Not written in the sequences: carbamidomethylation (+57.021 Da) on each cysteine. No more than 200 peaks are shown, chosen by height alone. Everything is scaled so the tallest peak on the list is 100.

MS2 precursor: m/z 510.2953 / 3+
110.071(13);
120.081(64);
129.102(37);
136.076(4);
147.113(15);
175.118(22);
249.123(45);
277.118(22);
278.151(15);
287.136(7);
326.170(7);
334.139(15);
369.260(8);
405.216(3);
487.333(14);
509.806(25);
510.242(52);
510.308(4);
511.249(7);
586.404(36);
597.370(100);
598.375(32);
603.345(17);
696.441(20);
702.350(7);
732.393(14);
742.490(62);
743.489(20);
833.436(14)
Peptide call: RLVLDVTENTQLK
How sure: 0.99
Molecular formula: C66H117N19O22
Share of listed intensity explained: 37%
Backbone bonds with an ion: 6 of 12
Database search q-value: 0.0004
Protein's organism: Pseudomonas putida
Order not fixed by the main ion series: R1-V3, L4-D5, N9-L12
Fragment matches:
129.102,y1-H2O
147.113,y1
369.260,b3
597.370,b5
598.375,b5 iso1
603.345,y5
696.441,b6
732.393,y6
833.436,y7

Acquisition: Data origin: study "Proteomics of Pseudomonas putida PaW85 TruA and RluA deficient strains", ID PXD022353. Sample organism: Pseudomonas putida KT2440. For digestion, trypsin was used. Source instrument: LTQ Orbitrap XL.